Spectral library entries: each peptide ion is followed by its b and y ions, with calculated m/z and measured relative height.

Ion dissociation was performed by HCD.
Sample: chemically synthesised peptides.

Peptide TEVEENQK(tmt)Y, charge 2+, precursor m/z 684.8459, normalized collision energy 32
182.081,400 = y1|231.098,9999 = b2|330.166,1999 = b3|459.209,900 = b4|539.339,5200 = y2|
569.801,200 = y7²⁺|588.251,300 = b5|594.309,100 = b8²⁺|667.398,2700 = y3|702.294,100 = b6|
781.441,5898 = y4|910.483,5600 = y5|1039.526,6298 = y6|1138.594,2500 = y7

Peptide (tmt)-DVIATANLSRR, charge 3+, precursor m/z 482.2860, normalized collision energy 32
166.114,200 = y2²⁺|175.119,4099 = y1|209.630,200 = y3²⁺|266.172,800 = y4²⁺|323.193,900 = y5²⁺|
331.220,200 = y2|345.197,1800 = b1|358.712,1200 = y6²⁺|409.236,700 = y7²⁺|418.252,1600 = y3|
444.266,6801 = b2|444.754,800 = y8²⁺|501.296,1100 = y9²⁺|531.336,1000 = y4|550.830,4399 = y10²⁺|
557.350,8300 = b3|628.387,9999 = b4|635.869,4299 = b10²⁺|645.379,8998 = y5|716.416,900 = y6|
729.434,3601 = b5|817.464,900 = y7|888.501,700 = y8|914.514,2099 = b7|1001.585,200 = y9|
1114.631,200 = b9

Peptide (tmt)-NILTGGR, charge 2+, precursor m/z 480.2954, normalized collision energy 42
175.119,6098 = y1|232.140,600 = y2|289.162,1400 = y3|344.213,8998 = b1|390.210,1999 = y4|
457.297,9999 = b2|503.294,2300 = y5|570.381,4299 = b3|616.378,1899 = y6|671.429,1400 = b4|
728.450,800 = b5

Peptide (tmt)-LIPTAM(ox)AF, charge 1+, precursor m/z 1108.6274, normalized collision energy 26
343.254,2199 = b1|456.338,9999 = b2|653.296,4199 = y6|654.439,1200 = b4|725.476,1999 = b5|
766.380,1200 = y7|872.511,1600 = b6|943.548,1800 = b7